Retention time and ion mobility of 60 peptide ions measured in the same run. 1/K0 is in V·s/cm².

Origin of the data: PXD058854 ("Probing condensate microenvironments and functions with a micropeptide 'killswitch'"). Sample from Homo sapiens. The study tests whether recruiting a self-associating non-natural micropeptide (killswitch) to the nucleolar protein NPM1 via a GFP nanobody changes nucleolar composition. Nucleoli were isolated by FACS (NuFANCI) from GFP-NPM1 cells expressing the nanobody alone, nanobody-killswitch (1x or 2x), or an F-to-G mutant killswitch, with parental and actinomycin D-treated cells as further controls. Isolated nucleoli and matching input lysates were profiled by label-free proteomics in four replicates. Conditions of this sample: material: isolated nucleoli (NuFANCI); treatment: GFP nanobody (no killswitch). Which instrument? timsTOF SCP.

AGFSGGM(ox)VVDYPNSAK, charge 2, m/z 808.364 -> 1/K0 1.048, RT 28.0 min
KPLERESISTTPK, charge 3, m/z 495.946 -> 1/K0 0.816, RT 13.9 min
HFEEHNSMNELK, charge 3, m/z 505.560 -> 1/K0 0.811, RT 15.8 min
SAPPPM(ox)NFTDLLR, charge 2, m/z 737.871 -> 1/K0 1.006, RT 42.4 min
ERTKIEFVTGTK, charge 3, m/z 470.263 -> 1/K0 0.793, RT 20.4 min
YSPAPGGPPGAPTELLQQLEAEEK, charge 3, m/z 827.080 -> 1/K0 0.976, RT 51.5 min
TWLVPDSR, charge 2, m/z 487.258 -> 1/K0 0.823, RT 32.8 min
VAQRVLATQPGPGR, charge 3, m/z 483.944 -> 1/K0 0.799, RT 16.9 min
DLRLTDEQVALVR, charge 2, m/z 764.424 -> 1/K0 1.040, RT 37.5 min
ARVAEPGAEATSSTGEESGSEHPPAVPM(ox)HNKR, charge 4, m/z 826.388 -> 1/K0 0.995, RT 15.9 min
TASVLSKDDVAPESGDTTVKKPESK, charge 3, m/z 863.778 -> 1/K0 1.045, RT 19.7 min
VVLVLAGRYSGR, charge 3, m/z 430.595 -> 1/K0 0.774, RT 31.0 min
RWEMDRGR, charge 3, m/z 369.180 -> 1/K0 0.693, RT 13.1 min
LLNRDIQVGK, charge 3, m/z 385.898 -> 1/K0 0.698, RT 21.0 min
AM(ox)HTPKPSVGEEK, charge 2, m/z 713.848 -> 1/K0 0.990, RT 11.3 min
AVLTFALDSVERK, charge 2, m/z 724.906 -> 1/K0 1.045, RT 41.1 min
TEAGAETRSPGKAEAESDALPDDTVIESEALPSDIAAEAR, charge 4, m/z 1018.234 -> 1/K0 0.973, RT 42.2 min
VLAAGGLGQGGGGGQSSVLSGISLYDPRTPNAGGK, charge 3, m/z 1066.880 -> 1/K0 1.158, RT 44.3 min
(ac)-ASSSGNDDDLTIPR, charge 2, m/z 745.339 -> 1/K0 1.033, RT 31.1 min
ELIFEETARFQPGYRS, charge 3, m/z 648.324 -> 1/K0 0.846, RT 40.5 min
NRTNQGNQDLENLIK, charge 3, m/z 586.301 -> 1/K0 0.804, RT 29.6 min
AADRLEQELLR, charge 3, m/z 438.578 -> 1/K0 0.760, RT 30.8 min
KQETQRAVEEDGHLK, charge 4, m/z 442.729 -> 1/K0 0.744, RT 11.5 min
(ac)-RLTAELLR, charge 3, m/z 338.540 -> 1/K0 0.696, RT 25.2 min
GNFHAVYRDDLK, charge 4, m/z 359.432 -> 1/K0 0.707, RT 19.5 min
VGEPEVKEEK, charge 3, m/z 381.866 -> 1/K0 0.721, RT 12.1 min
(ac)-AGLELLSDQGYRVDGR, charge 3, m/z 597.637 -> 1/K0 0.840, RT 45.7 min
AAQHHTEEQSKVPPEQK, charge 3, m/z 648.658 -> 1/K0 0.860, RT 10.6 min
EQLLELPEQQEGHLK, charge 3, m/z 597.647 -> 1/K0 0.871, RT 34.7 min
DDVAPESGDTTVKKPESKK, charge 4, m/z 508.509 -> 1/K0 0.810, RT 11.8 min
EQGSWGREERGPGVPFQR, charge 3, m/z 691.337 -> 1/K0 0.905, RT 25.6 min
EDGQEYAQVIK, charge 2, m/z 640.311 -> 1/K0 0.921, RT 24.2 min
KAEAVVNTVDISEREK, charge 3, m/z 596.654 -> 1/K0 0.881, RT 21.2 min
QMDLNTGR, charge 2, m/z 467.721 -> 1/K0 0.808, RT 16.0 min
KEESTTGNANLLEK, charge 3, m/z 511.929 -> 1/K0 0.836, RT 17.5 min
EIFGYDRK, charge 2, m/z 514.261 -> 1/K0 0.863, RT 20.6 min
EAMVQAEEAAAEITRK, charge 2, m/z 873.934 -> 1/K0 1.153, RT 34.3 min
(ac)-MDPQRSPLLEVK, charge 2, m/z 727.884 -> 1/K0 1.019, RT 39.2 min
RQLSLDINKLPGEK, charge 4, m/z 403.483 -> 1/K0 0.732, RT 31.2 min
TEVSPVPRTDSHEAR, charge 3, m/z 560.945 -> 1/K0 0.836, RT 13.7 min
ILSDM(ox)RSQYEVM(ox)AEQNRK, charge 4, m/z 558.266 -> 1/K0 0.844, RT 18.0 min
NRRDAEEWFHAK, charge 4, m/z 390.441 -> 1/K0 0.704, RT 18.9 min
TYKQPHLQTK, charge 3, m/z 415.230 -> 1/K0 0.744, RT 12.1 min
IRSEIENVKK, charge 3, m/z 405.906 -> 1/K0 0.717, RT 12.4 min
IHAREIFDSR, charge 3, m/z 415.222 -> 1/K0 0.747, RT 19.0 min
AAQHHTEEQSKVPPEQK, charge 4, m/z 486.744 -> 1/K0 0.809, RT 10.6 min
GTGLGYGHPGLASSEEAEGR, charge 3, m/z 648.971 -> 1/K0 0.855, RT 22.9 min
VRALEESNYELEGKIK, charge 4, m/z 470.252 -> 1/K0 0.780, RT 26.4 min
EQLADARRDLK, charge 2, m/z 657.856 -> 1/K0 0.979, RT 15.3 min
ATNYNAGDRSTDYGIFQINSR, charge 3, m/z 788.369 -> 1/K0 0.909, RT 35.5 min
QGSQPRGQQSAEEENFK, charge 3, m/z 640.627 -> 1/K0 0.850, RT 13.0 min
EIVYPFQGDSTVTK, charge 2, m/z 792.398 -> 1/K0 1.039, RT 36.5 min
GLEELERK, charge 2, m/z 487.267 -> 1/K0 0.831, RT 18.1 min
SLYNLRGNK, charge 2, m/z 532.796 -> 1/K0 0.866, RT 18.1 min
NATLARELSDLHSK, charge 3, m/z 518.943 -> 1/K0 0.793, RT 26.6 min
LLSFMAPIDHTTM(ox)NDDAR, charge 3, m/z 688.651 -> 1/K0 0.879, RT 41.0 min
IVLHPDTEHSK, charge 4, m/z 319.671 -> 1/K0 0.690, RT 13.7 min
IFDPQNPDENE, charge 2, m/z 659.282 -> 1/K0 0.949, RT 25.7 min
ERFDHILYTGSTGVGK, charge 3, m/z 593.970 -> 1/K0 0.832, RT 29.9 min
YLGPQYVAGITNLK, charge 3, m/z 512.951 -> 1/K0 0.823, RT 42.5 min